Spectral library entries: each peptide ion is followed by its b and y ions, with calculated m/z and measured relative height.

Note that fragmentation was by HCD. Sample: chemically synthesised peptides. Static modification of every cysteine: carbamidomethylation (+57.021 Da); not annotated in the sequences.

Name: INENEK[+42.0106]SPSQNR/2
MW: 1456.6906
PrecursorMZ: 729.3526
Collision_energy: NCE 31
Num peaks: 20
175.119 6 y1
228.134 24 b2
289.162 11 y2
357.177 11 b3
417.220 6 y3
429.725 2 y7(2+)
471.220 4 b4
504.252 6 y4
551.268 2 y9(2+)
600.262 8 b5
601.305 100 y5
672.811 1 y11(2+)
688.337 94 y6
770.368 4 b6
857.400 2 b7
858.443 52 y7
987.485 26 y8
1101.528 34 y9
1230.571 25 y10
1344.614 5 y11

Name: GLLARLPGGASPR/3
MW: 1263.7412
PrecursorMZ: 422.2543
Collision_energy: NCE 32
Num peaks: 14
171.113 7 b2
175.119 4 y1
272.172 3 y2
321.172 3 y7(2+)
359.204 2 y3
455.764 6 y9(2+)
487.262 3 y5
491.283 51 y10(2+)
511.335 4 b5
544.284 10 y6
547.825 100 y11(2+)
624.419 2 b6
641.337 16 y7
754.421 6 y8

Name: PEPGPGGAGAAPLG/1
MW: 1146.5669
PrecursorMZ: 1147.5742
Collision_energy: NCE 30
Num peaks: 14
227.103 4 b2
286.176 12 y3
324.155 2 b3
381.177 4 b4
535.251 3 b6
592.273 5 b7
663.310 11 b8
720.331 6 b9
767.405 15 y10
791.368 17 b10
824.426 6 y11
862.405 44 b11
921.479 100 y12
959.458 3 b12

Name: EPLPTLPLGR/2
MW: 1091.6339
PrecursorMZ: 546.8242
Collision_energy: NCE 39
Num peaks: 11
175.119 9 y1
227.103 7 b2
232.140 4 y2
340.187 2 b3
345.224 3 y3
377.235 14 y7(2+)
442.277 72 y4
555.361 28 y5
656.409 33 y6
753.462 100 y7
866.546 14 y8